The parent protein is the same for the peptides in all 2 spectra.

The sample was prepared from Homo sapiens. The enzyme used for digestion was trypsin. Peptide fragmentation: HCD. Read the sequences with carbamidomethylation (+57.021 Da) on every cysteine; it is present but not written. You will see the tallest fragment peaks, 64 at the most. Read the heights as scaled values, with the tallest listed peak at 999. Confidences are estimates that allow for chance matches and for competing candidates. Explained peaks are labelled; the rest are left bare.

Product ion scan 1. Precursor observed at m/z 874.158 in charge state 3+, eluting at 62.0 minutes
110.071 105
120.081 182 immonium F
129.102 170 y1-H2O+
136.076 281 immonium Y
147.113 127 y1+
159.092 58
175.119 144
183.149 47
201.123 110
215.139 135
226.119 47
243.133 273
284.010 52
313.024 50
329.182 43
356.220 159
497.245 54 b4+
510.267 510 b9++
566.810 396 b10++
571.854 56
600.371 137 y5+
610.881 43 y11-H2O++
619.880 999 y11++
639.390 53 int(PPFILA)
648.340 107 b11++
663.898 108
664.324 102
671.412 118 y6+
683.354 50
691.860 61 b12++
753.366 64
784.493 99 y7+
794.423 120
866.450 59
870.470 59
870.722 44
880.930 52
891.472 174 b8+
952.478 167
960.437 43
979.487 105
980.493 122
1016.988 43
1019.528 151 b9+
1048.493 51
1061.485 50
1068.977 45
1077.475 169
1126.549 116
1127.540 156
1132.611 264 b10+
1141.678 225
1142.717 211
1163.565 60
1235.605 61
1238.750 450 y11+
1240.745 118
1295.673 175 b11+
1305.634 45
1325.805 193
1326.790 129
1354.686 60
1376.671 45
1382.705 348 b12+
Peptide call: NPERPSPIQLYSPPFILAPIKDK
Confidence in the match: 99%

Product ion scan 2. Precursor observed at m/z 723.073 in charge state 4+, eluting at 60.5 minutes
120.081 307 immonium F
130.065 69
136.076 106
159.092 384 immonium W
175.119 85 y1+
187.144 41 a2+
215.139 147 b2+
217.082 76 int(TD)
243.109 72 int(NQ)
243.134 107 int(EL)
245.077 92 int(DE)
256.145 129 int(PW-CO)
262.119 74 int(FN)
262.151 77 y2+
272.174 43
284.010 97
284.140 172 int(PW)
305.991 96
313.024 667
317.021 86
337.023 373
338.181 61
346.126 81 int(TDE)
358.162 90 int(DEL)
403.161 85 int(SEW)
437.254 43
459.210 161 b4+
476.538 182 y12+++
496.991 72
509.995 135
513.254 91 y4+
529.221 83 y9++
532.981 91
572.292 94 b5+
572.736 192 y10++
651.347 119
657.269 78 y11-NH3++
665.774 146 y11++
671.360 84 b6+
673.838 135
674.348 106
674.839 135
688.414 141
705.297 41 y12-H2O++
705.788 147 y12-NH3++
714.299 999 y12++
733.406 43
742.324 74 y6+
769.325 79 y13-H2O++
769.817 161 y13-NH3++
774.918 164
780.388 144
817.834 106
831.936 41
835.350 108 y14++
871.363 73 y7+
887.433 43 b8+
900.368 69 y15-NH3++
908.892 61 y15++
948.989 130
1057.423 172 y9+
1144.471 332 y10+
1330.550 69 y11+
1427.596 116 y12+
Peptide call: LTDELVSEWFNQPWSGEENDNHSR
Confidence in the match: 99%

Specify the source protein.
Mediator of RNA polymerase II transcription subunit 13-like (MED13L, Q71F56).